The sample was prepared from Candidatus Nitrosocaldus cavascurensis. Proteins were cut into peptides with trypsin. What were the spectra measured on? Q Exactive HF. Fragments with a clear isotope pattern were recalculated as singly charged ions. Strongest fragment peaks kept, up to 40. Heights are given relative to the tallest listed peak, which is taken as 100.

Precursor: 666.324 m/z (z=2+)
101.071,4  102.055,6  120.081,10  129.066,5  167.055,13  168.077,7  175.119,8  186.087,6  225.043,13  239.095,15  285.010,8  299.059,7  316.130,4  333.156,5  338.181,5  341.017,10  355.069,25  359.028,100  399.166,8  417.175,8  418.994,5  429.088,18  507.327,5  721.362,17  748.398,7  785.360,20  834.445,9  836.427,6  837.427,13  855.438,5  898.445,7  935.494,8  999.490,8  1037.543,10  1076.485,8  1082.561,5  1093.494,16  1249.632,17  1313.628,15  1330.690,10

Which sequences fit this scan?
{"QGFTLSM(+15.99)NVYR": "99%"}

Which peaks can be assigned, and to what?
- 785.360: y6
- 721.362: y6-CH4SO
- 120.081: immonium F
- 834.445: y7-CH4SO
- 417.175: b4-NH3
- 935.494: y8-CH4SO
- 175.119: y1
- 999.490: y8
- 898.445: y7
- 168.077: b2-H2O
- 186.087: b2
- 338.181: y2
- 333.156: b3
- 1082.561: y9-CH4SO
- 316.130: b3-NH3
- 101.071: a1

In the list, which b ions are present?
b2 and b3.

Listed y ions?
y1, y2, y6, y7 and y8.

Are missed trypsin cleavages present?
Count: 0.

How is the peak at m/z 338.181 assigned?
The ion y2 accounts for m/z 338.181: the last 2 residues (YR), charge 1+.